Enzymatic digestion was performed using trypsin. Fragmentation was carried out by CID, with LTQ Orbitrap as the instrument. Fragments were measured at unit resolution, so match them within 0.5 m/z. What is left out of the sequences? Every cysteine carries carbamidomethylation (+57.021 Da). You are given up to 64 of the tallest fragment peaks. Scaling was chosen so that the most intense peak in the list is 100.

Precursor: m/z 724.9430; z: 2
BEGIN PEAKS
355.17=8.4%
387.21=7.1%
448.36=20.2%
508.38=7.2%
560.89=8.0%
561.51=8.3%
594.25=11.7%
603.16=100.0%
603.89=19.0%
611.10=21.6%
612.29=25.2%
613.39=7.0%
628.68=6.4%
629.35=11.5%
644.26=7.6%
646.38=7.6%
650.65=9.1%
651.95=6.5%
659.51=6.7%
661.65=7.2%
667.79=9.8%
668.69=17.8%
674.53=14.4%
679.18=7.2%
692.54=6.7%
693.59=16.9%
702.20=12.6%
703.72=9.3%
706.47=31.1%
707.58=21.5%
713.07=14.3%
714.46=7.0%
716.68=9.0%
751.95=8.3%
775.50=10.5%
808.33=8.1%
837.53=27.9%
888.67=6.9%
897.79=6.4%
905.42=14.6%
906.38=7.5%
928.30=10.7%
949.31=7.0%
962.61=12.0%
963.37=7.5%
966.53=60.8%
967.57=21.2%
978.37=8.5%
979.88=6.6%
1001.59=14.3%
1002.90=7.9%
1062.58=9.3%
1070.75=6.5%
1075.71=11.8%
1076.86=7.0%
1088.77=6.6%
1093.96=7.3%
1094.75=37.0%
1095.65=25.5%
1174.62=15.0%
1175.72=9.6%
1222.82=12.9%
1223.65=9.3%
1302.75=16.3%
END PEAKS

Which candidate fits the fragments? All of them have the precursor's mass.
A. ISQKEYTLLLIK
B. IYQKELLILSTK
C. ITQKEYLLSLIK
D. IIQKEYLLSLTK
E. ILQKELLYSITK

It's D: IIQKEYLLSLTK. Matched b and y ion counts: 6 for A, 9 for B, 5 for C, 16 for D and 13 for E.

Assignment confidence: 99%
Identified fragments:
m/z 355.17: b3
m/z 448.36: y4
m/z 561.51: y5
m/z 594.25: b5-H2O
m/z 603.16: y10-H2O^2
m/z 612.29: b5
m/z 613.39: b5 13C
m/z 659.51: y11-H2O^2
m/z 668.69: y11^2
m/z 674.53: y6
m/z 775.50: b6
m/z 837.53: y7
m/z 888.67: b7
m/z 966.53: y8
m/z 967.57: y8 13C
m/z 1001.59: b8
m/z 1070.75: b9-H2O
m/z 1088.77: b9
m/z 1094.75: y9
m/z 1095.65: y9 13C
m/z 1222.82: y10
m/z 1223.65: y10 13C
m/z 1302.75: b11